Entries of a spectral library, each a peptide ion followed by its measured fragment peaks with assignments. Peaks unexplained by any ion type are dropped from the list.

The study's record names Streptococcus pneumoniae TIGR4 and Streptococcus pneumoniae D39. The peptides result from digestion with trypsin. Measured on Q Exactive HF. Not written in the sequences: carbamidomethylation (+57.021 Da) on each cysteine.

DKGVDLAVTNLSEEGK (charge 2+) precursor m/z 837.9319
129.102 / 1.00 <y1-H2O>;
130.087 / 0.14 <y1-NH3>;
147.113 / 0.23 <y1>;
186.125 / 0.10 <y2-H2O>;
201.122 / 0.10 <int. VT>;
204.135 / 0.33 <y2>;
226.117 / 0.49 <b2-H2O>;
244.130 / 0.27 <b2>;
283.143 / 0.26 <b3-H2O>;
301.154 / 0.20 <b3>;
315.166 / 0.32 <y3-H2O>;
333.178 / 0.17 <y3>;
372.226 / 0.29 <a4>;
400.220 / 0.21 <b4>;
462.221 / 0.18 <y4>;
515.252 / 0.24 <b5>;
549.246 / 0.54 <y5>;
662.325 / 0.26 <y6>;
699.369 / 0.10 <b7>;
776.380 / 0.26 <y7>;
877.440 / 0.39 <y8>;
976.504 / 0.39 <y9>;
1047.529 / 0.45 <y10>;
1160.615 / 0.32 <y11>;
1275.636 / 0.32 <y12>;
1431.741 / 0.16 <y14>
Match confidence: confident, 99%

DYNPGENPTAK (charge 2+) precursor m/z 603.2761
84.081 / 0.10 <K-NH3 immonium>;
87.055 / 0.20 <N immonium>;
88.040 / 0.11 <a1>;
129.102 / 0.27 <y1-H2O>;
147.113 / 0.12 <y1>;
251.102 / 1.00 <a2>;
279.097 / 0.24 <b2>;
407.206 / 0.27 <y8^2>;
416.246 / 0.30 <y4>;
530.297 / 0.13 <y5>;
813.419 / 0.42 <y8>
Match confidence: confident, 99%

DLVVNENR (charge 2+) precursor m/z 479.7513
72.081 / 0.33 <V immonium>;
86.097 / 0.33 <L/I immonium>;
175.119 / 0.12 <y1>;
201.123 / 1.00 <a2>;
229.118 / 0.56 <b2>;
289.161 / 0.12 <y2>;
515.219 / 0.07 <y4-NH3>;
532.252 / 0.30 <y4>;
631.320 / 0.39 <y5>;
730.378 / 0.14 <y6>
Match confidence: confident, 99%

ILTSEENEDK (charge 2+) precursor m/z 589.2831
84.081 / 0.04 <K-NH3 immonium>;
86.097 / 1.00 <L/I immonium>;
129.103 / 0.05 <y1-H2O>;
147.113 / 0.06 <y1>;
199.180 / 0.80 <a2>;
227.177 / 0.21 <b2>;
262.140 / 0.08 <y2>;
346.123 / 0.05 <int. SEE>;
505.225 / 0.10 <y4>;
634.263 / 0.11 <y5>;
763.315 / 0.08 <y6>;
951.395 / 0.19 <y8>
Match confidence: confident, 99%

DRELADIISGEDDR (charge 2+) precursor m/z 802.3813
175.119 / 0.64 <y1>;
255.107 / 0.35 <b2-NH3>;
273.125 / 0.14 <y2-NH3>;
290.145 / 1.00 <y2>;
384.152 / 0.24 <b3-NH3>;
585.296 / 0.14 <b5>;
661.245 / 0.09 <y6-NH3>;
678.256 / 0.11 <y6>;
683.312 / 0.09 <b6-NH3>;
700.329 / 0.53 <b6>;
744.875 / 0.44 <y13^2>;
791.351 / 0.14 <y7>;
793.368 / 0.17 <parent-H2O^2>;
813.403 / 0.11 <b7>;
904.436 / 0.42 <y8>;
1019.470 / 0.22 <y9>;
1090.490 / 0.12 <y10>;
1199.567 / 0.15 <b11>;
1314.594 / 0.39 <b12>;
1429.626 / 0.16 <b13>
Match confidence: confident, 99%